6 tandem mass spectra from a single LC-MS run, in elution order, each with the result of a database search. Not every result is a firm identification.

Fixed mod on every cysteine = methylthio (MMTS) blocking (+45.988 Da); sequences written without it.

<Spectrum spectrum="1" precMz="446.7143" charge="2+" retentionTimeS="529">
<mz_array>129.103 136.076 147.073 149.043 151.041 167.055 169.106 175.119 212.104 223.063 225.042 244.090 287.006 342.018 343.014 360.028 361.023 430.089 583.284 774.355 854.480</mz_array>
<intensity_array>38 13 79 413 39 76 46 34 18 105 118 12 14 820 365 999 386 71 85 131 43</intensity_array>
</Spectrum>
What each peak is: no ion series assigned
Proposed peptide: unidentified

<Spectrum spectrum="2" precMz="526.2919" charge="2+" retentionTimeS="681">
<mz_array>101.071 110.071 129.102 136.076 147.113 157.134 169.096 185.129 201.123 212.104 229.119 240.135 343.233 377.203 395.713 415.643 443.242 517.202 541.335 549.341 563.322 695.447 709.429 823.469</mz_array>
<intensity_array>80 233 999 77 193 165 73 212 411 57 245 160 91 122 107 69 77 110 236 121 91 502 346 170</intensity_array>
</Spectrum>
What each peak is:
147.113 y1
343.233 y3
541.335 y5
709.429 y7
823.469 y8
229.119 b2
129.102 y1-H2O
201.123 a2
563.322 PAPTPV internal
Proposed peptide: VENPAPTPVK
Assignment confidence: 90%
Modifications: none | Formula: C47H78N12O15 | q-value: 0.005 | Order taken from the database: V1-E2, P4-A5, P6-T7, P8-V9

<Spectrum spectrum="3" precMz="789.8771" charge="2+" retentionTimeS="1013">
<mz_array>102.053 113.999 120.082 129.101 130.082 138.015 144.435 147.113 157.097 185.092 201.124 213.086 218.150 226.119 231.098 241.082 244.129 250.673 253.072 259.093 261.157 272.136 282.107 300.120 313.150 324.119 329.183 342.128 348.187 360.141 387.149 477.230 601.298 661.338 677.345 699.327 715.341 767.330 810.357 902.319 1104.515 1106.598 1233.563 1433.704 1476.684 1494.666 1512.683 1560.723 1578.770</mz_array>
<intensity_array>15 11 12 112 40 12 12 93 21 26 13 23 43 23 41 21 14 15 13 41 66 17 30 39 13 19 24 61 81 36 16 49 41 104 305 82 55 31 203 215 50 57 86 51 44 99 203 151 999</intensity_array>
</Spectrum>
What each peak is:
147.113 y1
218.150 y2
272.136 b2
601.298 b5
715.341 b6
1104.515 b9
1233.563 b10
129.101 y1-H2O
201.124 y2-NH3
329.183 y3-NH3
120.082 immonium F
Proposed peptide: RDESINFNQEQAK
Assignment confidence: 90%
Modifications: none | Formula: C65H103N21O25 | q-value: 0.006 | Order taken from the database: R1-D2, E3-I5, F7-Q9

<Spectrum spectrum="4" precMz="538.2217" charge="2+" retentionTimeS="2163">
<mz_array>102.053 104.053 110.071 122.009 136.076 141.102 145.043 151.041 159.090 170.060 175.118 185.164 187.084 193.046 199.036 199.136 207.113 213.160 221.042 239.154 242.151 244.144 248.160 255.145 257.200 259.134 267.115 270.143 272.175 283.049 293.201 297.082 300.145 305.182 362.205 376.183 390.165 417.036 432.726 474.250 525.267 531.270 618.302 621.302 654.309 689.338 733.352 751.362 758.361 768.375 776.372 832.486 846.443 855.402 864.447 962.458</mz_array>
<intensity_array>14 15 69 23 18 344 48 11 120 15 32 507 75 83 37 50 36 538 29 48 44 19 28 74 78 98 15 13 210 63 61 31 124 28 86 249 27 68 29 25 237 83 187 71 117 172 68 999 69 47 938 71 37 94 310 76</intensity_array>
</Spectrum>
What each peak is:
248.160 y2
621.302 y5
768.375 y6
855.402 y7
221.042 b2
193.046 a2
104.053 immonium M
Proposed peptide: ACSFNMQTK
Assignment confidence: 50%
Looks chimeric with: LWSASGAMPR, charge 2, m/z 538.27; its peaks: y1 175.118, y4 474.250, y5 531.270, y6 618.302, y7 689.338, y8 776.372

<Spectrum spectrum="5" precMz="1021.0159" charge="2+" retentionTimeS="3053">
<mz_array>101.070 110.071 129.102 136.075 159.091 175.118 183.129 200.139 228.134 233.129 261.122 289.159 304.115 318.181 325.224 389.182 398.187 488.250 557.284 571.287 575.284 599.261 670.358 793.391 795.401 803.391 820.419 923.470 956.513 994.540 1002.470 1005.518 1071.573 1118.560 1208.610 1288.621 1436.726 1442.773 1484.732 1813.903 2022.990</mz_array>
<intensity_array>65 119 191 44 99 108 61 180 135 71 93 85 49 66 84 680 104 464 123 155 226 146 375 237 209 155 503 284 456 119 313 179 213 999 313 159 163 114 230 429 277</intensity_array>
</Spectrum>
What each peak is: no ion series assigned
Proposed peptide: no confident match

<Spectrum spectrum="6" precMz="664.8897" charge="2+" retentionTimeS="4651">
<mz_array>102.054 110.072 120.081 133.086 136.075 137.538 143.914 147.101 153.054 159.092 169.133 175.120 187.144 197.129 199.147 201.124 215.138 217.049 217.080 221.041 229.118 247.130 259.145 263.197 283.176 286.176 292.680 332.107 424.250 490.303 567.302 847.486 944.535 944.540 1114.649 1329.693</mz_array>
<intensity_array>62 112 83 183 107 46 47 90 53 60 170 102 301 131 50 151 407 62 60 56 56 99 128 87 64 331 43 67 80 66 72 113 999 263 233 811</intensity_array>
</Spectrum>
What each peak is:
175.120 y1
847.486 y6
424.250 y6++
944.535 y7
1114.649 y9
215.138 b2
286.176 b3
197.129 b2-H2O
187.144 a2
136.075 immonium Y
159.092 immonium W
Proposed peptide: TLAVPPWIIYR
Assignment confidence: 85%
Modifications: none | Formula: C66H101N15O14 | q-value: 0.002 | Order taken from the database: T1-L2, P6-Y10

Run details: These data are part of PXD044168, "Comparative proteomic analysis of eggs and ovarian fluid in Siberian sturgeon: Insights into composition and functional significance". The sample was sourced from Acipenser baerii. Comparative proteomic study of eggs and ovarian fluid collected from the same five hormonally stimulated Siberian sturgeon females in the spawning season. The aim was to characterise the protein composition of both materials and identify differentially abundant proteins and their functions. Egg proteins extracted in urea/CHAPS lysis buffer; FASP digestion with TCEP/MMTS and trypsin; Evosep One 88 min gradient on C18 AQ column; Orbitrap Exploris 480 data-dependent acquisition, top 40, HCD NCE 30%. Proteins were subjected to digestion with trypsin. Tandem mass spectra were obtained on Orbitrap Exploris 480.